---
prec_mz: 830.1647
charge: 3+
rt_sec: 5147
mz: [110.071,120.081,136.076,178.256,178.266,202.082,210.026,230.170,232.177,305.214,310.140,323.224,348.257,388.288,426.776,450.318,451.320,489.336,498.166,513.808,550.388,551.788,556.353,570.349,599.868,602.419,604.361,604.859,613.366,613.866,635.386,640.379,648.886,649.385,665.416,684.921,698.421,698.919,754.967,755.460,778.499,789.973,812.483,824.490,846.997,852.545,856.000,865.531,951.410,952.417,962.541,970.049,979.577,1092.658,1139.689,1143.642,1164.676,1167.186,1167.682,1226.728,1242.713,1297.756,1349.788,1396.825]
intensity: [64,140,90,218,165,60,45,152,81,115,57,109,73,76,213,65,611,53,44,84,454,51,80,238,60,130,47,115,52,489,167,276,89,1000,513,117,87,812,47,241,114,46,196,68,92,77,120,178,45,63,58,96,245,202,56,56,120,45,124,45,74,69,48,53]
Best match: [TMTpro]-K[TMTpro]DSSLSAVLNSIDVK[TMTpro] (confidence 99%)
PTMs: a TMTpro tag on the N-terminus, a TMTpro tag on K1 and a TMTpro tag on K15
Formula: C91[13C]21H193N21[15N]6O34
Monoisotopic mass: 2487.4730 Da
Error: -0.3 ppm
Intensity explained: 70%
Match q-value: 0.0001
From protein: Ryanodine receptor 2 (Ryr2, E9Q401)
Species: Mus musculus
Residues whose order the peaks leave open: K1-D2
Fragment ions: b7^2+ = 649.385; b8^2+ = 698.919; y1 = 451.320; y3 = 665.416; b6^2+ = 613.866; y2 = 550.388; b7-H2O^2+ = 640.379; y6 = 979.577; b9^2+ = 755.460; b5^2+ = 570.349; b2^2+ = 426.776; y7 = 1092.658; b10^2+ = 812.483; y5 = 865.531; b11^2+ = 856.000; intact tag = 305.214; b6-H2O^2+ = 604.859; y4 = 778.499; b13^2+ = 970.049; b11-H2O^2+ = 846.997; b4^2+ = 513.808; b2 = 852.545; b7 = 1297.756; precursor-NH3^3+ = 824.490; int NS = 202.082; y6-NH3 = 962.541; b5 = 1139.689; b8 = 1396.825; y10 = 1349.788; b6 = 1226.728

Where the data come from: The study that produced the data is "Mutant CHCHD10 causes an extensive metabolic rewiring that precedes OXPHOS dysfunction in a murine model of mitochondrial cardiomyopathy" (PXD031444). This sample is of Mus musculus origin. Sample conditions: material: heart. Proteins were cut into peptides with trypsin. Precursors were fragmented using HCD; instrument: Orbitrap Fusion Lumos.